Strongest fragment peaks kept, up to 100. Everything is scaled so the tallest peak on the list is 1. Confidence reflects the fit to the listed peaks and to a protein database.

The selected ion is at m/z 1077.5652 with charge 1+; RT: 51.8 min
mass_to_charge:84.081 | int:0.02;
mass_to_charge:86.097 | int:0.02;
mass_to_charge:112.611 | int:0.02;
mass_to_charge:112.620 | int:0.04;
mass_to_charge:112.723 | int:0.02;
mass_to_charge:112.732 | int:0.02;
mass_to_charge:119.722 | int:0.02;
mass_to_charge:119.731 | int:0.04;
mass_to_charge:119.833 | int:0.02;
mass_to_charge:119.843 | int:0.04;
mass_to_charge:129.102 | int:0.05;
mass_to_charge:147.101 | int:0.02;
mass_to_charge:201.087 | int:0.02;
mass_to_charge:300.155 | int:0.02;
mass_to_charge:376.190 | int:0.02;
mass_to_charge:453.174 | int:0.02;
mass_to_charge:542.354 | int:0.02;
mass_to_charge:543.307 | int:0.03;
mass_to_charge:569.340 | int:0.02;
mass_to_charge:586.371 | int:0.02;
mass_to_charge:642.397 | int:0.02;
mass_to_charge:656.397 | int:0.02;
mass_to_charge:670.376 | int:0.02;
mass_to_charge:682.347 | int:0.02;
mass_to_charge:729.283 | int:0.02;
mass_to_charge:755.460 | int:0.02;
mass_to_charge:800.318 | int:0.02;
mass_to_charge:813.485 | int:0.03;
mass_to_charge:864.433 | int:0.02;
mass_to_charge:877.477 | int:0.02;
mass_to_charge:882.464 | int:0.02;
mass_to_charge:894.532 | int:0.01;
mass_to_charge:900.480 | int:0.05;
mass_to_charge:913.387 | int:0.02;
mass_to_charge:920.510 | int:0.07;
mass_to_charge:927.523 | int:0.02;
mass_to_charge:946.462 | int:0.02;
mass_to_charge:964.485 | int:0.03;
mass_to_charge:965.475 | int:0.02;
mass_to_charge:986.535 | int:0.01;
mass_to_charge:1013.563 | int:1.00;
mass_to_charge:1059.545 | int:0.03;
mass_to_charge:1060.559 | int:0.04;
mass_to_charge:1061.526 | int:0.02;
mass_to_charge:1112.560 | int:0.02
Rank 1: AEVLRTM[Oxidation]EL (90%)
Mods: oxidation on M7; Formula: C45H80N12O16S; Calculated mass: 1076.5536 Da; Explained intensity: 59%; Bonds covered: 5 of 8; Protein match: Charged multivesicular body protein 4a (CHMP4A, Q9BY43); Neutral mass: 1076.558 Da
Assigned peaks: {"y7": 877.477, "b2": 201.087, "b3": 300.155, "b5": 569.340, "b6": 670.376, "b8": 946.462, "y7-CH4SO": 813.485, "b8-CH4SO": 882.464, "prec-CH4SO": 1013.563, "prec-H2O": 1059.545, "immonium L/I": 86.097}

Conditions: Material from Homo sapiens was analysed. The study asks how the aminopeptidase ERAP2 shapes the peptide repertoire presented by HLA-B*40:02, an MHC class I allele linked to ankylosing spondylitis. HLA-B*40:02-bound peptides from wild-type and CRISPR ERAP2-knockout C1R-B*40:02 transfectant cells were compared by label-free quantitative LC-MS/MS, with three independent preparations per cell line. Experimental condition: strain: HMy2.C1R transfected with HLA-B*40:02; material: B lymphoblastoid cells; extract: HLA class I-bound peptides (W6/32 immunoaffinity, acid elution). No protease digestion was performed before the peptides were measured. Precursors were fragmented using HCD; instrument: Q Exactive.